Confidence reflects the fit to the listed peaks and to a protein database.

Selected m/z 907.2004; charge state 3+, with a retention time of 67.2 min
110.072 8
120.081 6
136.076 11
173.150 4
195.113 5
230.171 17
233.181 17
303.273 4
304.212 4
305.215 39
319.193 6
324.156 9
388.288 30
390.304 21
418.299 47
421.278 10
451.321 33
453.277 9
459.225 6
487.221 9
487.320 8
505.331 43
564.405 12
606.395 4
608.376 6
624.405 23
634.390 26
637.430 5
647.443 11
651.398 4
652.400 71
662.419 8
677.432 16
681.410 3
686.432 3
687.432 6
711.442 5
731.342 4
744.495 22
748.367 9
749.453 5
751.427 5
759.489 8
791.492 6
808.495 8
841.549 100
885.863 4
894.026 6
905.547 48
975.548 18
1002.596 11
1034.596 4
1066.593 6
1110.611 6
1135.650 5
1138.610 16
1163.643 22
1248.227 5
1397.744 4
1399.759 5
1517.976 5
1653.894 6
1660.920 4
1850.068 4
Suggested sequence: [TMTpro]-ISFPPEYPFK[TMTpro]PPM[Oxidation]IK[TMTpro]
Conf.: high
Mods: a TMTpro tag on the N-terminus, a TMTpro tag on K10, oxidation on M13 and a TMTpro tag on K15; Molecular formula: C113[13C]21H206N20[15N]6O30S; Monoisotopic mass: 2718.5641 Da; Precursor mass error: +5.6 ppm; Protein: Ubiquitin/ISG15-conjugating enzyme E2 L6 (UBE2L6, O14933); Location: 55-69; Taxon: Homo sapiens; Precursor neutral mass: 2718.579 Da
Assigned peaks: 451.321 -> y1 | 564.405 -> y2 | 711.442 -> y3 | 808.495 -> y4 | 905.547 -> y5 | 453.277 -> y5^2 | 791.492 -> y8^2 | 1034.596 -> y12^2 | 418.299 -> b1 | 505.331 -> b2 | 652.400 -> b3 | 749.453 -> b4 | 975.548 -> b6 | 1138.610 -> b7 | 647.443 -> y3-64 | 744.495 -> y4-64 | 841.549 -> y5-64 | 421.278 -> y5-64^2 | 1517.976 -> y8-64 | 759.489 -> y8-64^2 | 1002.596 -> y12-64^2 | 487.320 -> b2-18 | 634.390 -> b3-18 | 390.304 -> a1 | 624.405 -> a3 | 1110.611 -> a7 | 885.863 -> prec-64^3 | 195.113 -> int PP | 324.156 -> int PPE | 487.221 -> int PPEY | 677.432 -> int PFK[TMTpro] | 731.342 -> int PPEYPF | 1066.593 -> int PEYPFK[TMTpro] | 120.081 -> immonium F | 136.076 -> immonium Y | 305.215 -> tag ion

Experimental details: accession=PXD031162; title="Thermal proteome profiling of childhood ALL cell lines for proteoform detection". The sample material stems from Homo sapiens. Experimental condition: material: cells; health: childhood B cell precursor acute lymphoblastic leukemia; extract: soluble protein after heat treatment; fraction: 55. The protease here was trypsin. Fragmentation was carried out by HCD, with Q Exactive HF as the instrument.